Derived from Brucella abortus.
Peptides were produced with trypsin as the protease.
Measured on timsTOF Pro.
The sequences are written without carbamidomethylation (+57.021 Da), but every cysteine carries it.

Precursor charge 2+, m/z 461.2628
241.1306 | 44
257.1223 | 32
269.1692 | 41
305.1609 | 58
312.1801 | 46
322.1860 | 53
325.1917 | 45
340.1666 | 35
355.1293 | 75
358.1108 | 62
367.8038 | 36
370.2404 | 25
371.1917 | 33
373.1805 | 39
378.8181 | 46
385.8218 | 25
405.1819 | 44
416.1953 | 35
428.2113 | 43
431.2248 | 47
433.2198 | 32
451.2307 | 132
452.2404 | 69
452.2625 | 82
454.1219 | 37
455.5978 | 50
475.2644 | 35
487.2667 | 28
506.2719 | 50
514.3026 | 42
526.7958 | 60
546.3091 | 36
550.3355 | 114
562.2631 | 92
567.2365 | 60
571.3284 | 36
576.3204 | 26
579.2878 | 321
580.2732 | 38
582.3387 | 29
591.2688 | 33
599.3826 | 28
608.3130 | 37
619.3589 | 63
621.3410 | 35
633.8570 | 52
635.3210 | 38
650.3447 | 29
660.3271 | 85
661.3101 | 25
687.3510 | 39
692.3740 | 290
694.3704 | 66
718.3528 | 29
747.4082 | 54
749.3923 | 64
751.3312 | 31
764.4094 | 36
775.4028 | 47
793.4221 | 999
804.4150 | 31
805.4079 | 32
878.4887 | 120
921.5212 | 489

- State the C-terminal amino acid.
  R (arginine).

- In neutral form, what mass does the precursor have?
  Neutral mass: 920.511 Da; formula: (m/z − 1.00728) × 2.

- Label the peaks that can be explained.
  305.1609 y2-NH3, 322.1860 y2, 371.1917 internal LQE, 433.2198 y3-H2O, 451.2307 y3, 452.2625 precursor-H2O^2+, 562.2631 y4-NH3, 579.2878 y4, 692.3740 y5, 747.4082 b6, 775.4028 y6-H2O, 793.4221 y6, 921.5212 precursor

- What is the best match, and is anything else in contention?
  KTLQEFR (0.99)

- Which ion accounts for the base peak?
  That's y6 at m/z 793.4221, in other words the last 6 residues (TLQEFR), charge 1+.

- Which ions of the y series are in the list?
  y2, y3, y4, y5 and y6.